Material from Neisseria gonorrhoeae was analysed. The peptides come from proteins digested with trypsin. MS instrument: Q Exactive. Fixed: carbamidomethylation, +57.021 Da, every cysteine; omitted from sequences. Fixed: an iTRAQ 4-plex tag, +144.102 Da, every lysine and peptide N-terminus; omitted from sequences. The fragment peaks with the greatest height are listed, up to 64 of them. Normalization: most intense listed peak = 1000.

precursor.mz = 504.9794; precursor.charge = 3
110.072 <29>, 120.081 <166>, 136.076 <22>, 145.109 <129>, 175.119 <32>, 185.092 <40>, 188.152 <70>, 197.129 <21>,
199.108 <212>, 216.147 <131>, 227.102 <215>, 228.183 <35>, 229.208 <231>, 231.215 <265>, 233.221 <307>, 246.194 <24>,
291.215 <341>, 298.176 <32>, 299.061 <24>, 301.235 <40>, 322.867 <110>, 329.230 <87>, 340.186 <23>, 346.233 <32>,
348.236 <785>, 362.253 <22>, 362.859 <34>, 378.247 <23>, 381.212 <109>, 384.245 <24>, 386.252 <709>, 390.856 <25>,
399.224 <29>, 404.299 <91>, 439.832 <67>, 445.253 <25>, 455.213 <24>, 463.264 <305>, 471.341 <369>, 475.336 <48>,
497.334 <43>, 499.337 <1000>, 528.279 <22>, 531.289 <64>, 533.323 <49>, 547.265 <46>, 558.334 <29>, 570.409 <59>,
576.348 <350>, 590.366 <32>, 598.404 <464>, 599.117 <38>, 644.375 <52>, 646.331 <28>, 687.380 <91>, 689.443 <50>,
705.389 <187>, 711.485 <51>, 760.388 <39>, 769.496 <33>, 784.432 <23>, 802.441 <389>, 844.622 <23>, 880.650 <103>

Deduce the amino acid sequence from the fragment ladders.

The precursor is at m/z 504.9794, its charge is 3+, and its neutral mass is 1511.916 Da.

From a start of water plus a proton (19.018), the y ions read from the C-terminal end:
y1 291.215: +272.197 = K(+144.10)
y2 348.236: +57.021 = G
y3 463.264: +115.028 = maybe D
y4 576.348: +113.084 = L/I
y5 705.389: +129.041 = E
y6 802.441: +97.052 = P
Intact peptide (MH+) less the final y ion: 710.48 = a stretch that the mass alone does not identify

b fragments, read from the N-terminus, starting with one proton (1.007):
b1 216.147: +215.140 = A with the terminal +144.10
b2 329.230: +113.083 = L/I
b3 386.252: +57.022 = G
b4 499.337: +113.085 = L/I
b5 598.404: +99.067 = V
b6 711.485: +113.081 = L/I

These singly charged ions give only part of the sequence: ALGLVLPEL[gap 115.028]GK. I and L are not distinguished.

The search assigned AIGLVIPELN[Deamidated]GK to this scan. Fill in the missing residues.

Gap 115.028 -> N[Deamidated] (115.027)
Calculated mass 1511.917 Da; observed 1511.916 Da.

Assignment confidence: near certain, 99%
Fragment ions: 145.109 tag ion, 188.152 a1, 199.108 PE-CO internal, 216.147 b1, 227.102 PE internal, 291.215 y1, 301.235 a2, 329.230 b2, 340.186 IPE internal, 348.236 y2, 386.252 b3, 445.253 y3-H2O, 455.213 PELN[Deamidated] internal, 463.264 y3, 471.341 a4, 499.337 b4, 558.334 y4-H2O, 570.409 a5, 576.348 y4, 598.404 b5, 687.380 y5-H2O, 705.389 y5, 711.485 b6, 784.432 y6-H2O, 802.441 y6